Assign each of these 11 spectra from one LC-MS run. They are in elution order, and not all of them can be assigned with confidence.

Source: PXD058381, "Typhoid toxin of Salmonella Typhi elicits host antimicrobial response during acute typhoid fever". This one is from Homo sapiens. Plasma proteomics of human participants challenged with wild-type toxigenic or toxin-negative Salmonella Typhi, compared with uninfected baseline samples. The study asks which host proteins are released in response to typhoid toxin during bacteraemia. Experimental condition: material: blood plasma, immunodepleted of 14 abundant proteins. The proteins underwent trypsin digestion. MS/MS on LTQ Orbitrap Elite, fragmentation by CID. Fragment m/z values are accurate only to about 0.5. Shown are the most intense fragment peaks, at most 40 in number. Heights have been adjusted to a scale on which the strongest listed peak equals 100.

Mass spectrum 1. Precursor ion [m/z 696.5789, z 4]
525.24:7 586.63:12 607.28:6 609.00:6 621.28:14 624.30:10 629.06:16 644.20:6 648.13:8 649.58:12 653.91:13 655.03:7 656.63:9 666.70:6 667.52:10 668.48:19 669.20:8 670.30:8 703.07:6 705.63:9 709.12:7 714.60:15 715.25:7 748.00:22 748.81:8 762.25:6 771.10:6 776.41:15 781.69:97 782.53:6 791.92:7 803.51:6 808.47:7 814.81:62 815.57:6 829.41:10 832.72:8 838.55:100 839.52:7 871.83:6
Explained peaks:
| m/z | ion |
|---|---|
| 838.55 | y22+++ |
| 781.69 | y20+++ |
| 814.81 | y21+++ |
| 748.00 | y19+++ |
| 621.28 | y15+++ |
| 624.30 | b7-NH3 |
| 656.63 | b13++ |
| 525.24 | b6-NH3 |
Call: GNVAVTVSGHTC[Carbamidomethyl]QHWSAQTPHTHNR as its M+1 isotope
Estimated probability: 30%
Other candidates: GNVAVTVSGHTC[Carbamidomethyl]QHWSAQTPHTHN[Deamidated]R, probability 15%; GN[Deamidated]VAVTVSGHTC[Carbamidomethyl]QHWSAQTPHTHNR, probability 10%; anything else, probability 45%

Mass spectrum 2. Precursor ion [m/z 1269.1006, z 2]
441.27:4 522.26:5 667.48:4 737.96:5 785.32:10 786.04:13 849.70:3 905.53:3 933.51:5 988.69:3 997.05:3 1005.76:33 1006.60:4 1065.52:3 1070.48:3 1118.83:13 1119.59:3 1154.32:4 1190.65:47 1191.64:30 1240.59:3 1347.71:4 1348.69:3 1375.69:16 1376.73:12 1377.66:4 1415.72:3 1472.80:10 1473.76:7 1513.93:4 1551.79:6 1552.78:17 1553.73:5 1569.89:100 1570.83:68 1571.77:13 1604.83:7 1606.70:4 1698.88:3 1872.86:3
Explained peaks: nothing assigned
Call: not identified

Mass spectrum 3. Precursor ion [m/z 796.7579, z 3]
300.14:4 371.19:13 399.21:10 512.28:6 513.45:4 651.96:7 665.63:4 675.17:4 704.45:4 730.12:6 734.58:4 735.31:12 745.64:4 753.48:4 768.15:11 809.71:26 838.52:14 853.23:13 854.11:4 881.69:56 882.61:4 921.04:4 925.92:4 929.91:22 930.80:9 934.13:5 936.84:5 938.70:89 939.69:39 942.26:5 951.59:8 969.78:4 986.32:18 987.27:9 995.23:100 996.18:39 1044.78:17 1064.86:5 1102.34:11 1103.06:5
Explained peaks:
| m/z | ion |
|---|---|
| 995.23 | y17++ |
| 938.70 | y16++ |
| 881.69 | y15++ |
| 809.71 | y13++ |
| 929.91 | y16-H2O++ or y16-NH3++ |
| 1044.78 | y18++ |
| 838.52 | y6 |
| 371.19 | a4 |
| 853.23 | y14++ |
| 735.31 | y19+++ |
| 1102.34 | y19++ |
| 399.21 | b4 |
| 951.59 | y7 |
| 512.28 | b5 |
| 753.48 | b8-NH3 |
| 704.45 | y11++ |
| 300.14 | b3 |
| 921.04 | b17++ |
Call: SPDVINGSPISQKIIYKENER as its M+1 isotope
Estimated probability: 98%
Other candidates: none close

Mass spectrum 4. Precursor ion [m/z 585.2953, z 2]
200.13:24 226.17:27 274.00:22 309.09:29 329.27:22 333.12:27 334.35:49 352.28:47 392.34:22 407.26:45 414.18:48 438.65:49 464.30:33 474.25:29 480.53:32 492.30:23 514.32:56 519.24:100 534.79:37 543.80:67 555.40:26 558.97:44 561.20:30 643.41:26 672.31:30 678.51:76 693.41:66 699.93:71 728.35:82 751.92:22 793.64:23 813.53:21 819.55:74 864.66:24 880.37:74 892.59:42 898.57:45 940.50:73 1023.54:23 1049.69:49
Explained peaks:
| m/z | ion |
|---|---|
| 678.51 | y6 |
| 407.26 | y3 |
| 892.59 | y8 |
| 464.30 | y4 |
| 561.20 | y5-H2O |
| 474.25 | b5-H2O |
| 226.17 | y2-H2O |
| 492.30 | b5 |
| 1023.54 | b10 |
Call: GGYTLVS[Formyl]GYPK
Estimated probability: 90%
Other candidates: none close

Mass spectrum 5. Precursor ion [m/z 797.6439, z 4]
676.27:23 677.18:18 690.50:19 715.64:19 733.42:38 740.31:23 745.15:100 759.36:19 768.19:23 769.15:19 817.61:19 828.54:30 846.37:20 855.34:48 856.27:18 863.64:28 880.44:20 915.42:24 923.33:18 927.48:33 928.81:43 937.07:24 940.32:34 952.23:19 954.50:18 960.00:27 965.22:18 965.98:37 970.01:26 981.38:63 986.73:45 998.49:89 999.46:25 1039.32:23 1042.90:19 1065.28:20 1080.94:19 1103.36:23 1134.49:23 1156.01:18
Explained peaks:
| m/z | ion |
|---|---|
| 998.49 | y26+++ or y9-H2O |
| 855.34 | y15++ |
| 927.48 | y24+++ |
| 828.54 | y7 |
| 863.64 | b15++ |
| 915.42 | y8 |
| 1103.36 | y10 |
| 965.22 | b26+++ or y25+++ |
Call: GHVLFRPTVSQQQSC[Carbamidomethyl]PTC[Carbamidomethyl]STSLLNGHFK as its M+1 isotope
Estimated probability: 15%
Other candidates: GHVLFRPTVSQQQSC[Carbamidomethyl]PTC[Carbamidomethyl]STSLLN[Deamidated]GHFK, probability 5%; GHVLFRPTVSQQ[Deamidated]QSC[Carbamidomethyl]PTC[Carbamidomethyl]STSLLNGHFK, probability 5%; GHVLFRPTVSQ[Deamidated]QQSC[Carbamidomethyl]PTC[Carbamidomethyl]STSLLNGHFK, probability 5%; anything else, probability 70%

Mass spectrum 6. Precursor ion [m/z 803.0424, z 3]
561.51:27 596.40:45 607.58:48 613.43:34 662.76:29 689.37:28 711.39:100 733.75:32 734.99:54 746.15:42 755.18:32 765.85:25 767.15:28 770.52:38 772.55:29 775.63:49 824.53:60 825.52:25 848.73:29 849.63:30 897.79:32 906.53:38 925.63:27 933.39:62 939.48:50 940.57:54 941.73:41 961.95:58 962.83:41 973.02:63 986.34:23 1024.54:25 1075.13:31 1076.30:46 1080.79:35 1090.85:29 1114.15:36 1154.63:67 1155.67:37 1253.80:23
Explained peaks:
| m/z | ion |
|---|---|
| 711.39 | y6 |
| 1154.63 | y10 |
| 824.53 | y7 |
| 734.99 | b12++ |
| 939.48 | y8 |
| 596.40 | y5 |
| 906.53 | b15++ |
| 1155.67 | y10 isotope |
| 1080.79 | b18++ |
| 772.55 | y13-H2O++ |
| 825.52 | y7 isotope |
| 1253.80 | b10 |
Call: LKTQFNNN[Deamidated]EYSQDLDAYNTK
Estimated probability: 30%
Other candidates: LKTQFN[Deamidated]NNEYSQDLDAYNTK, probability 30%; LKTQFNN[Deamidated]NEYSQDLDAYNTK, probability 20%; LKTQ[Deamidated]FNNNEYSQDLDAYNTK, probability 10%; anything else, probability 10%
Same sequence; the site is what is uncertain.

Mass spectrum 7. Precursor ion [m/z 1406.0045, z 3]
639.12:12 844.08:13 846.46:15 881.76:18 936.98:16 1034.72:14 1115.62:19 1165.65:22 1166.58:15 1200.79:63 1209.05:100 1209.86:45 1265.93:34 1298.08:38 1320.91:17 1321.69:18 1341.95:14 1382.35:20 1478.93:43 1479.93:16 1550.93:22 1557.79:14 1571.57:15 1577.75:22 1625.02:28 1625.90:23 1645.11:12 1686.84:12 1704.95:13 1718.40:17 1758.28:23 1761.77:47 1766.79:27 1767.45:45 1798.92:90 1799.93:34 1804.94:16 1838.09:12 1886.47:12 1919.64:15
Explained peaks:
| m/z | ion |
|---|---|
| 1209.05 | y22++ |
| 1798.92 | b17 |
| 1761.77 | y15 |
| 1478.93 | y12 |
| 1265.93 | y23++ |
| 1799.93 | b17 isotope |
| 1766.79 | y33++ |
| 1550.93 | y29++ |
| 1165.65 | y9 |
| 1577.75 | y13 |
| 1115.62 | b10 |
| 881.76 | y15++ |
| 1718.40 | y32++ |
| 1320.91 | y24-H2O++ |
| 1479.93 | y12 isotope |
| 1166.58 | y9 isotope |
| 1034.72 | y8 |
| 1557.79 | b15 |
Call: TPFVTHPGYDTGNGIQLPGTSGQQPSVGQQMIFEEHGFR as its M+1 isotope
Estimated probability: 50%
Other candidates: TPFVTHPGYDTGN[Deamidated]GIQLPGTSGQQPSVGQQMIFEEHGFR, probability 35%; TPFVTHPGYDTGNGIQ[Deamidated]LPGTSGQQPSVGQQMIFEEHGFR, probability 5%

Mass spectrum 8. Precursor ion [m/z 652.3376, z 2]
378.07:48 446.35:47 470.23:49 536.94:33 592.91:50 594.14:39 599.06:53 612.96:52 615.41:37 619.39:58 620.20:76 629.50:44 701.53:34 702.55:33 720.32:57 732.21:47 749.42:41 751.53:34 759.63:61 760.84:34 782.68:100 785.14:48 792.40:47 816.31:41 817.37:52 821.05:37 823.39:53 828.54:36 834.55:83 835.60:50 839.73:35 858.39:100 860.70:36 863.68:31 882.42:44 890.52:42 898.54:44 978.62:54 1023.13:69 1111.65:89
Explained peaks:
| m/z | ion |
|---|---|
| 858.39 | b7 |
| 834.55 | y7 |
| 835.60 | y7 isotope |
| 470.23 | b4 |
| 446.35 | y4 |
Call: [Formyl]-TLNIC[Carbamidomethyl]EVGTIR
Estimated probability: 25%
Other candidates: anything else, probability 75%

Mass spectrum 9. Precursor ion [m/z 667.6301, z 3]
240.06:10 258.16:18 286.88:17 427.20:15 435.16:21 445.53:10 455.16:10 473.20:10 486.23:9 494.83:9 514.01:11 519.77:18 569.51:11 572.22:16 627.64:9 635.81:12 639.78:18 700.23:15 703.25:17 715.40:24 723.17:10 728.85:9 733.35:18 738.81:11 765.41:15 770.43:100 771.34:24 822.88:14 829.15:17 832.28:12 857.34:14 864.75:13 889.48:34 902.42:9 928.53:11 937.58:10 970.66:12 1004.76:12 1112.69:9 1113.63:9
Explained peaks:
| m/z | ion |
|---|---|
| 889.48 | y7 |
| 715.40 | b12++ |
| 435.16 | y3 |
| 519.77 | y12+++ |
| 258.16 | y2-NH3 |
| 703.25 | y5 |
| 572.22 | y4 |
| 832.28 | y6 |
| 494.83 | y8++ |
Call: C[Pyro-carbamidomethyl]GEDLRWLVGEMHC[Carbamidomethyl]QK
Estimated probability: 35%
Other candidates: anything else, probability 65%

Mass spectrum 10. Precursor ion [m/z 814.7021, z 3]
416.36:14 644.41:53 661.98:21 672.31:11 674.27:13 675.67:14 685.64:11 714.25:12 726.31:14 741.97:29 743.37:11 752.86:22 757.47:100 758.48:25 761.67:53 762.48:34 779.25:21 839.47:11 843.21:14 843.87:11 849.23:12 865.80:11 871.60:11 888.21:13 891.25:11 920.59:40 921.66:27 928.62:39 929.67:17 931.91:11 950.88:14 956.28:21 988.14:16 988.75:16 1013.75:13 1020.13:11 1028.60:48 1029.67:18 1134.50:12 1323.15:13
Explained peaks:
| m/z | ion |
|---|---|
| 757.47 | y6 |
| 761.67 | b14++ |
| 644.41 | y5 |
| 1028.60 | y18++ |
| 920.59 | y7 |
| 921.66 | y7 isotope |
| 758.48 | y6 isotope |
| 752.86 | b14-H2O++ |
| 416.36 | y3 |
| 726.31 | b13++ |
| 674.27 | b6 |
| 1134.50 | b20++ |
Call: SLWN[Deamidated]GDTGEC[Carbamidomethyl]TDNAYIDIQLR
Estimated probability: 70%
Other candidates: SLWNGDTGEC[Carbamidomethyl]TDN[Deamidated]AYIDIQLR, probability 15%; anything else, probability 15%
Same sequence; the site is what is uncertain.

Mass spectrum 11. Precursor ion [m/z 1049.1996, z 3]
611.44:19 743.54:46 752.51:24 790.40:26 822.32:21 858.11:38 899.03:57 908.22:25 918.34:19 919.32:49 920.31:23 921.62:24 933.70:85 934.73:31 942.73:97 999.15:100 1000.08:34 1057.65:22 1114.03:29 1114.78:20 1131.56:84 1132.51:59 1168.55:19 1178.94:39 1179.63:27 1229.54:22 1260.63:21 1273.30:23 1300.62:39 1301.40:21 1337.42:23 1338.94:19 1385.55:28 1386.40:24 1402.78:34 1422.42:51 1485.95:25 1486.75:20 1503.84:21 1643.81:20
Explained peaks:
| m/z | ion |
|---|---|
| 999.15 | b18-H2O++ |
| 1131.56 | y10 |
| 1132.51 | y10 isotope |
| 899.03 | b16-H2O++ |
| 919.32 | y8 |
| 743.54 | b20+++ or b13-H2O++ |
| 1300.62 | b23++ |
| 1178.94 | b21++ |
| 1402.78 | b12 or y25++ |
| 1114.03 | b20++ |
| 790.40 | y7 |
| 908.22 | b16++ |
| 752.51 | b13++ |
| 920.31 | y8 isotope |
| 1273.30 | y23++ |
| 1229.54 | y22++ |
| 1057.65 | b19++ |
| 1503.84 | b13 |
| 822.32 | y15++ |
| 1338.94 | y24++ |
Call: [Formyl]-SILQMSLDHHIVTPLTSLVIENEAGDER
Estimated probability: 25%
Other candidates: S[Formyl]ILQMSLDHHIVTPLTSLVIENEAGDER, probability 5%; anything else, probability 70%
Same sequence; the site is what is uncertain.